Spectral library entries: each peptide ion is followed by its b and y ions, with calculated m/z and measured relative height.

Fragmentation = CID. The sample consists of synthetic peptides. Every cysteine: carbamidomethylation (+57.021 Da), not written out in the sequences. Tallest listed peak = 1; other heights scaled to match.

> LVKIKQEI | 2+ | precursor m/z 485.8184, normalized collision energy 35
857.545 0.06 "y7"
839.535 0.05 "b7"
758.477 0.74 "y6"
710.492 0.07 "b6"
630.382 0.46 "y5"
582.434 0.07 "b5"
517.298 0.19 "y4"
454.339 0.23 "b4"
429.276 0.61 "y7++"
420.271 0.23 "b7++"
389.203 0.06 "y3"
379.742 1.00 "y6++"
355.750 0.04 "b6++"
341.255 0.06 "b3"
315.695 0.04 "y5++"
227.673 0.02 "b4++"
213.160 0.17 "b2"

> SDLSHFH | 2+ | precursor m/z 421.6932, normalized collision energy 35
755.347 0.03 "y6"
687.310 0.11 "b6"
640.320 0.47 "y5"
540.241 0.06 "b5"
527.236 0.78 "y4"
440.204 0.22 "y3"
403.182 0.13 "b4"
378.177 0.21 "y6++"
320.664 1.00 "y5++"
316.150 0.09 "b3"
303.145 0.23 "y2"
264.122 0.03 "y4++"
203.066 0.21 "b2"
156.077 0.11 "y1"

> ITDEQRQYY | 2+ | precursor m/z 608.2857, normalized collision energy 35
1102.480 0.08 "y8"
1034.490 0.22 "b8"
1001.432 0.42 "y7"
886.405 0.10 "y6"
871.427 0.40 "b7"
757.363 0.15 "y5"
743.368 0.10 "b6"
629.304 0.14 "y4"
587.267 0.07 "b5"
551.744 0.12 "y8++"
517.749 1.00 "b8++"
501.220 0.06 "y7++"
473.203 0.03 "y3"
459.209 0.07 "b4"
443.706 0.02 "y6++"
436.217 0.09 "b7++"
345.145 0.21 "y2"
330.166 0.04 "b3"
215.139 0.09 "b2"
182.081 0.05 "y1"

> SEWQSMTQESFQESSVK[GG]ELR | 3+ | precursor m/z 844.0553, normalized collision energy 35
1598.643 0.01 "b13"
1552.760 0.01 "y12"
1469.600 0.02 "b12"
1423.718 0.04 "y11"
1341.542 0.03 "b11"
1336.686 0.02 "y10"
1194.473 0.03 "b10"
1189.617 0.06 "y9"
1178.524 0.03 "b19++"
1157.542 1.00 "y18++"
1121.981 0.02 "b18++"
1107.441 0.08 "b9"
1064.502 0.93 "y17++"
1061.559 0.16 "y8"
978.399 0.07 "b8"
932.516 0.18 "y7"
891.437 0.61 "y14++"
850.340 0.04 "b7"
776.884 0.19 "y12++"
758.452 0.12 "y5"
749.292 0.16 "b6"
712.362 0.21 "y11++"
668.846 0.19 "y10++"
659.383 0.33 "y4"
618.252 0.16 "b5"
595.312 0.05 "y9++"
531.220 0.22 "b4"
466.762 0.07 "y7++"
423.246 0.03 "y6++"
417.246 0.16 "y3"
403.161 0.23 "b3"
379.730 0.02 "y5++"
330.195 0.01 "y4++"
288.203 0.11 "y2"

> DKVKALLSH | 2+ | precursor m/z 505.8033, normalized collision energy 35
895.572 0.01 "y8"
855.530 0.55 "b8"
768.498 0.73 "b7"
767.477 0.76 "y7"
668.409 0.74 "y6"
655.414 0.74 "b6"
542.330 0.17 "b5"
540.314 0.43 "y5"
471.293 0.32 "b4"
469.277 0.63 "y4"
448.290 1.00 "y8++"
428.269 0.24 "b8++"
384.242 0.14 "y7++"
356.193 0.25 "y3"
343.198 0.31 "b3"
334.708 0.05 "y6++"
328.211 0.06 "b6++"
271.668 0.04 "b5++"
270.661 0.05 "y5++"
244.129 0.27 "b2"
243.109 0.23 "y2"
236.150 0.06 "b4++"
235.142 0.28 "y4++"
156.077 0.55 "y1"

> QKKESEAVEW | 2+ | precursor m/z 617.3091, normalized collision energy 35
1029.521 0.24 "b9"
977.457 0.21 "y8"
900.479 0.66 "b8"
801.410 0.05 "b7"
730.373 0.08 "b6"
720.320 0.08 "y6"
601.330 0.08 "b5"
553.280 0.08 "y9++"
515.264 1.00 "b9++"
514.298 0.11 "b4"
504.245 0.16 "y4"
489.232 0.08 "y8++"
450.743 0.05 "b8++"
433.208 0.11 "y3"
385.256 0.03 "b3"
334.140 0.34 "y2"
205.097 0.32 "y1"

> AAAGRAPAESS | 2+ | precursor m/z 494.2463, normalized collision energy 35
882.443 0.03 "b10"
845.411 0.15 "y9"
795.411 0.63 "b9"
774.374 0.09 "y8"
717.353 0.02 "y7"
666.368 0.14 "b8"
595.331 0.03 "b7"
561.251 0.08 "y6"
498.278 0.02 "b6"
458.728 0.08 "y10++"
441.725 1.00 "b10++"
427.241 0.23 "b5"
423.209 0.41 "y9++"
398.209 0.14 "b9++"
393.162 0.02 "y4"
333.688 0.01 "b8++"
322.124 0.04 "y3"
298.169 0.05 "b7++"
214.119 0.03 "b3"
193.082 0.16 "y2"
143.081 0.01 "b2"

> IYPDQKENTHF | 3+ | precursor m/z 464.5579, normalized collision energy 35
639.791 0.02 "y10++"
558.259 1.00 "y9++"
452.220 0.03 "y7++"
373.198 0.05 "b6++"
277.155 0.12 "b2"

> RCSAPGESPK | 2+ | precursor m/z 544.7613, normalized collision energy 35
942.410 0.06 "b9"
932.414 0.09 "y9"
845.357 1.00 "b8"
772.384 0.06 "y8"
758.325 0.89 "b7"
685.352 0.06 "y7"
629.282 0.06 "b6"
614.314 0.23 "y6"
517.262 0.23 "y5"
475.208 0.40 "b4"
471.709 0.09 "b9++"
466.711 0.14 "y9++"
460.240 0.06 "y4"
423.182 0.06 "b8++"
404.171 0.09 "b3"
379.666 0.03 "b7++"
331.198 0.40 "y3"
259.134 0.03 "y5++"
244.166 0.40 "y2"